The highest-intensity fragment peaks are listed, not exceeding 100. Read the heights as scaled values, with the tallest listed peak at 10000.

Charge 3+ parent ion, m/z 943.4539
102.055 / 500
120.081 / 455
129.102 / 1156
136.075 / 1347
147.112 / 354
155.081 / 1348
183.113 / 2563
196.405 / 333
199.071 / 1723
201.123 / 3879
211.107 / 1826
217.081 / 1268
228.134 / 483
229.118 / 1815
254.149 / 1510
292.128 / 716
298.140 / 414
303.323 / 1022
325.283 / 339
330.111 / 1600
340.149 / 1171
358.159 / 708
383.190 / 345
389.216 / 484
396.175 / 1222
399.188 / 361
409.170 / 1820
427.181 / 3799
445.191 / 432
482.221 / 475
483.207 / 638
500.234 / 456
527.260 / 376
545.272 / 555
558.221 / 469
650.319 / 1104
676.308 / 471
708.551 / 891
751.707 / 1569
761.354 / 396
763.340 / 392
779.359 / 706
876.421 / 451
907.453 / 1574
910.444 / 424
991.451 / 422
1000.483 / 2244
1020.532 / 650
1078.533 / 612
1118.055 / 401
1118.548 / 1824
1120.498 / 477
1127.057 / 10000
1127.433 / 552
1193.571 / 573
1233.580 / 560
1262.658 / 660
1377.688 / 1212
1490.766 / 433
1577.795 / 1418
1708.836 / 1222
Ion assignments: no assignments
Sequence: no peptide assigned
Precursor neutral mass: 2827.340 Da

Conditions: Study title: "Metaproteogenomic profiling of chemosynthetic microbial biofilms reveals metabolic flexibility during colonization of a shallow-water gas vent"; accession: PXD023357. Conditions of this sample: organism: microbial mat metagenome (Epsilon- and Gammaproteobacteria); material: filamentous microbial biofilm; setting: shallow-water marine gas vent, about 3 m depth; extract: total protein, Laemmli buffer and urea, in-gel trypsin digest; method: label-free nanoLC-MS/MS, C18, Q Exactive HF, data-dependent acquisition. Enzyme: trypsin.